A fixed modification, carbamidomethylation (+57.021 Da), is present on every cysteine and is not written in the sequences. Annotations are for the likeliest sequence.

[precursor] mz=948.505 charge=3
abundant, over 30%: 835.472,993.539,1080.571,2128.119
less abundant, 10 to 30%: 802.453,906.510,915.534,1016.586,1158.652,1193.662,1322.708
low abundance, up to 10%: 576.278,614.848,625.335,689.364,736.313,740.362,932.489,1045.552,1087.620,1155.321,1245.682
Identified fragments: 625.34 y5, 835.47 y7 +PI, 906.51 y8 +A, 993.54 y9 +S, 1080.57 y10 +S, 1193.66 y11 +L, 1322.71 y12 +E, 576.28 b5, 689.36 b6 +I, 802.45 b7 +L, 915.53 b8 +I, 1016.59 b9 +T, 1087.62 b10 +A, 1158.65 b11 +A, 1245.68 b12 +S
Ranking:
  KDFGQILITAASFEELSSAPISYISR (0.99)
Modified residues: none | Calculated monoisotopic mass: 2842.4753 Da | From protein: TSK-associating protein 1 (TSA1, F4ICX9) | Residues: 597-622 | Species: Arabidopsis thaliana

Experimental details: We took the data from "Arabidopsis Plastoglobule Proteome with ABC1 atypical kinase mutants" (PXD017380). Sample origin: Arabidopsis thaliana. Sample conditions: strain: Col-0; time: 2.5 weeks growth; medium: soil, 16 hour photoperiod. Peptides were produced with trypsin as the protease. Instrument | Q Exactive.